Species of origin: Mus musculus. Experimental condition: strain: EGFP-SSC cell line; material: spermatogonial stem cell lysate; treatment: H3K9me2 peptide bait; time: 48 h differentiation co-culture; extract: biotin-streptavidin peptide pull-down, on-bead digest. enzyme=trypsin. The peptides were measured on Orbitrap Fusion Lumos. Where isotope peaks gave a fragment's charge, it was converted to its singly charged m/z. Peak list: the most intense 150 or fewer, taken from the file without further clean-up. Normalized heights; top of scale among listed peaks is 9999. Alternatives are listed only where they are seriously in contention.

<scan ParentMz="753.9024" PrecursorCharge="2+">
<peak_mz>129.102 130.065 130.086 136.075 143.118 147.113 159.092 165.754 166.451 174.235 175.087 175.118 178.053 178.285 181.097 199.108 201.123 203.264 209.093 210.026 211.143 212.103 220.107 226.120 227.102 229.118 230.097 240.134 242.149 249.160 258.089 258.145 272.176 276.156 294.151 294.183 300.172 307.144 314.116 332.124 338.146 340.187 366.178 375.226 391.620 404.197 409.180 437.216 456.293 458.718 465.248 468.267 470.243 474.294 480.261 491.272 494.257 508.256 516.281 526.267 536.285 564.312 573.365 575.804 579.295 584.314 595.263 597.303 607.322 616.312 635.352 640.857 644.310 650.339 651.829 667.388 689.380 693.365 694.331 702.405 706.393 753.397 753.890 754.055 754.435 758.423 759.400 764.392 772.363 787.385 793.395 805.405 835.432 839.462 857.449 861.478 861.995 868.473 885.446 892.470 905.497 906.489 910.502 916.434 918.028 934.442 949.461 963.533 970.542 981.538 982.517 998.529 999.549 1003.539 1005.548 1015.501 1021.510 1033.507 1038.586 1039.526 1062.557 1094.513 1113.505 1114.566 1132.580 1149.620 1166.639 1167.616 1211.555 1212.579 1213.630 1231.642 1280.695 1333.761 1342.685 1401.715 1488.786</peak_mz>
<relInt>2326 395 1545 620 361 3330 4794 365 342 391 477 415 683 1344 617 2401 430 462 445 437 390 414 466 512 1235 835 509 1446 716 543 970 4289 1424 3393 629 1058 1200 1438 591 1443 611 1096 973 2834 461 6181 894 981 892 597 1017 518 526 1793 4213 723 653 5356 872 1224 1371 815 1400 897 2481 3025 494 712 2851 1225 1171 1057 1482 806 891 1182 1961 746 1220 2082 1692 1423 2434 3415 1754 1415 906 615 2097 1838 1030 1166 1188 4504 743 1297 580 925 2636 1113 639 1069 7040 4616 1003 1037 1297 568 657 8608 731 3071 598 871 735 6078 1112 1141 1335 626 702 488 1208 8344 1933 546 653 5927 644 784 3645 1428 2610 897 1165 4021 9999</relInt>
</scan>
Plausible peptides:
  EPLWAAHEVVVEK | 0.99
PTMs: none | Molecular formula: C70H107N17O20 | Theoretical neutral mass: 1505.7878 Da | Matched intensity: 55% | Bonds covered: 12 of 12 | Protein: Bromodomain adjacent to zinc finger domain protein 2A (Baz2a, Q91YE5) | Organism: Mus musculus | Observed mass: 1505.790 Da | Residues the ladder does not order: none
Fragment ions: 147.113 (y1); 276.156 (y2); 375.226 (y3); 474.294 (y4); 573.365 (y5); 702.405 (y6); 839.462 (y7); 910.502 (y8); 981.538 (y9); 491.272 (y9^2+); 1167.616 (y10); 584.314 (y10^2+); 1280.695 (y11); 640.857 (y11^2+); 689.380 (y12^2+); 227.102 (b2); 340.187 (b3); 526.267 (b4); 597.303 (b5); 805.405 (b7); 934.442 (b8); 1033.507 (b9); 1132.580 (b10); 1231.642 (b11); 129.102 (y1-H2O); 130.086 (y1-NH3); 258.145 (y2-H2O); 963.533 (y9-H2O); 575.804 (y10-NH3^2+); 209.093 (b2-H2O); 508.256 (b4-H2O); 579.295 (b5-H2O); 787.385 (b7-H2O); 916.434 (b8-H2O); 458.718 (b8-H2O^2+); 1015.501 (b9-H2O); 1114.566 (b10-H2O); 1213.630 (b11-H2O); 607.322 (b11-H2O^2+); 1342.685 (b12-H2O); 199.108 (a2); 201.123 (int. EV-CO); 211.143 (int. PL); 229.118 (int. EV); 272.176 (int. LW-CO); 300.172 (int. LW); 338.146 (int. AHE); 366.178 (int. HEV); 409.180 (int. AAHE); 437.216 (int. AHEV); 465.248 (int. HEVV); 159.092 (imm. W)